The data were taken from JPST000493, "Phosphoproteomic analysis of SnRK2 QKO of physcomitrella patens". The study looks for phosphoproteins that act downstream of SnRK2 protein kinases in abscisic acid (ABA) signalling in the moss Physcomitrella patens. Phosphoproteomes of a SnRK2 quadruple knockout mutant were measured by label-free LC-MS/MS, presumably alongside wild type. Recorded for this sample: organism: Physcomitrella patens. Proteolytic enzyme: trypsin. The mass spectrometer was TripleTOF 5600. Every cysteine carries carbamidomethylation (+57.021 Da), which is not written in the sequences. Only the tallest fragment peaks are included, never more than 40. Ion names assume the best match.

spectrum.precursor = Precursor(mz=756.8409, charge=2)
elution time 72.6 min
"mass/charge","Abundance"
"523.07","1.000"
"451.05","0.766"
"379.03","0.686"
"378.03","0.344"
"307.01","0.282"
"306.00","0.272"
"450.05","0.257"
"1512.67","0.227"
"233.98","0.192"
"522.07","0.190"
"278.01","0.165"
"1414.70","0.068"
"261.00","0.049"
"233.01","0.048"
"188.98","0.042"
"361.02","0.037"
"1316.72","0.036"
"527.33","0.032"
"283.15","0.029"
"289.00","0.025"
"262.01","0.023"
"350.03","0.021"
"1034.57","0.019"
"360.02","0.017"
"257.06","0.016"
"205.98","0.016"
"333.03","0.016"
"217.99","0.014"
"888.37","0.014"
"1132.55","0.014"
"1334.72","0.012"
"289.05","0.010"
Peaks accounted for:
283.15	b3-H3PO4
527.33	y5
888.37	b9-H3PO4
1034.57	y11-H3PO4
1132.55	y11
1512.67	precursor
Possible peptides:
- RGS(ph)PVANGS(ph)PIAAR	0.60
Observed mass: 1511.667 Da